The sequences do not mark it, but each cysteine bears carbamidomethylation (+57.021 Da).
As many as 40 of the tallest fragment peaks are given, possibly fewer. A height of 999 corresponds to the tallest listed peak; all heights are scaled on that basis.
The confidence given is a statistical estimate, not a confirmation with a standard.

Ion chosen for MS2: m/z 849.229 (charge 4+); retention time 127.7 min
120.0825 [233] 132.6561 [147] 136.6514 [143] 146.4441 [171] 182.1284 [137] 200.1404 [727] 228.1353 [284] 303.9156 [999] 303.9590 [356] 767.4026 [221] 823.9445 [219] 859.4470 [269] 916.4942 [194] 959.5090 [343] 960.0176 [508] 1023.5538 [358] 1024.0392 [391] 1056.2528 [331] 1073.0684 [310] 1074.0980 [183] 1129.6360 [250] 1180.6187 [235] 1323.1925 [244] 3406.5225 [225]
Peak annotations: a2 = 200.1404; b2 = 228.1353; y12²⁺ = 767.4026; y13²⁺ = 823.9445; y14²⁺ = 859.4470; y16²⁺ = 959.5090; y16²⁺ M+1 = 960.0176; y17²⁺ = 1023.5538; y28³⁺ = 1056.2528; y18²⁺ = 1073.0684; y19²⁺ = 1129.6360
Suggested sequence: QVPALKIDGITIVQSLAIMEYLEETRPIPR, 90%
PTMs: none | Chemical formula: C153H257N39O45S | Calculated monoisotopic mass: 3392.8741 Da | Share of listed intensity explained: 51% | Cleavages seen: 8 of 29 | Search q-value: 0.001

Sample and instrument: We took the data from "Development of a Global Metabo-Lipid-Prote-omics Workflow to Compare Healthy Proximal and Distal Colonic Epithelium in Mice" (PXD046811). The sample derives from Mus musculus. Recorded for this sample: genotype: wild type; health: healthy. Proteins were digested with trypsin. Instrument and fragmentation method: Q Exactive HF-X, HCD.